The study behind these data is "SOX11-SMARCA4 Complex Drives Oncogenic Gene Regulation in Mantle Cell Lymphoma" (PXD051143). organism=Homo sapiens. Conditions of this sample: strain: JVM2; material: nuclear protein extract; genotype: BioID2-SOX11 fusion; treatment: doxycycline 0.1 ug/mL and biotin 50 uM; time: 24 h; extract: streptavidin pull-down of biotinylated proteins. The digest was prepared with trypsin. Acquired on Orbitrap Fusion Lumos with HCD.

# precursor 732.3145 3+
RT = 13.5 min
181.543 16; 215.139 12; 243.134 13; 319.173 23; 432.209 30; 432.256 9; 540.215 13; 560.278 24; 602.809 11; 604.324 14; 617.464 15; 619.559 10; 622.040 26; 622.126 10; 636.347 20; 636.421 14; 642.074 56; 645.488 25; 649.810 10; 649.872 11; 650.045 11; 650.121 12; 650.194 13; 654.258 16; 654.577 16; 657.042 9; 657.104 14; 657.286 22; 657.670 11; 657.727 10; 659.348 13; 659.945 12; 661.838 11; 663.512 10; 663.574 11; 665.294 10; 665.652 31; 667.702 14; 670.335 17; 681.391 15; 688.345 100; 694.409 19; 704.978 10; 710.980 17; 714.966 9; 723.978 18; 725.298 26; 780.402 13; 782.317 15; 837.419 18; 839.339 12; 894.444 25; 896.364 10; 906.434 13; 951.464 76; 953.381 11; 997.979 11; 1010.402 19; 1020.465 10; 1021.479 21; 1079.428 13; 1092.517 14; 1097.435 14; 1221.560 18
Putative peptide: HSSGGGGGGAGGGGGSM[+15.9949]GGGGSGFISGR (very strong)
Elemental formula: C84H131N33O35S
Mass error: +0.5 ppm
Cleavages seen: 16 of 27
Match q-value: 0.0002
From protein: Protein AF-17 (MLLT6, P55198)
Residues: 189-216
Observed mass: 2193.922 Da
Residues the ladder does not order: H1-G7, G21-S22, G23-F24, S26-R28
Peak labels: 319.173 y3, 432.256 y4, 540.215 b7, 636.347 y6, 654.258 b9, 710.980 precursor-64(3+), 725.298 b10, 780.402 y8, 782.317 b11, 837.419 y9, 839.339 b12, 894.444 y10, 896.364 b13, 951.464 y11, 953.381 b14, 1010.402 b15, 1079.428 b16-18, 1097.435 b16